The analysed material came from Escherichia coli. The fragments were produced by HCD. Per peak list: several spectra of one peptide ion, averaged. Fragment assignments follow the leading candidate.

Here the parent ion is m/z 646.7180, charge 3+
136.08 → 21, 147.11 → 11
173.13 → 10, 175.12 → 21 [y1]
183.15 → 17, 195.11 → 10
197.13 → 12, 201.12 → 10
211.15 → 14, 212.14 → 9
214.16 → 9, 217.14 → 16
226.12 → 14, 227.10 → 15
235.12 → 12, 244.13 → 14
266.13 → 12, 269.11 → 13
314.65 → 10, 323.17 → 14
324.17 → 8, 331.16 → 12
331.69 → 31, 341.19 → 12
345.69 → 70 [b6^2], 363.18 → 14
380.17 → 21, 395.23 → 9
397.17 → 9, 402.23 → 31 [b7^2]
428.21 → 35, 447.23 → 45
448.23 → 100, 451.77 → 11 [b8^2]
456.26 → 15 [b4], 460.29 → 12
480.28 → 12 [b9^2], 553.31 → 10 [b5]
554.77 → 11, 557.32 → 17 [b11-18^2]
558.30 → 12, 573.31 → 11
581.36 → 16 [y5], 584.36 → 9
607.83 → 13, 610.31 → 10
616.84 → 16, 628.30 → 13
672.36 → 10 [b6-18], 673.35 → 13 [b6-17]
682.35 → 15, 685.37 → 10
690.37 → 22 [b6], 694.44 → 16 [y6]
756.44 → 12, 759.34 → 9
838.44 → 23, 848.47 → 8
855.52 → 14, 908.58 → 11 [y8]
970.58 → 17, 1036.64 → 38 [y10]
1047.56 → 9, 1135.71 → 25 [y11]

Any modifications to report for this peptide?
No, none to report.

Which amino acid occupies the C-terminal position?
Arginine, R.

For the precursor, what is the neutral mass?
Multiplying (m/z − 1.00728) by 3 gives a neutral mass of 1937.132 Da.

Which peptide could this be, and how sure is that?
RGIEPHLVGATILHAVVR
Match confidence: very high, 99%

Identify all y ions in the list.
y1, y5, y6, y8, y10 and y11.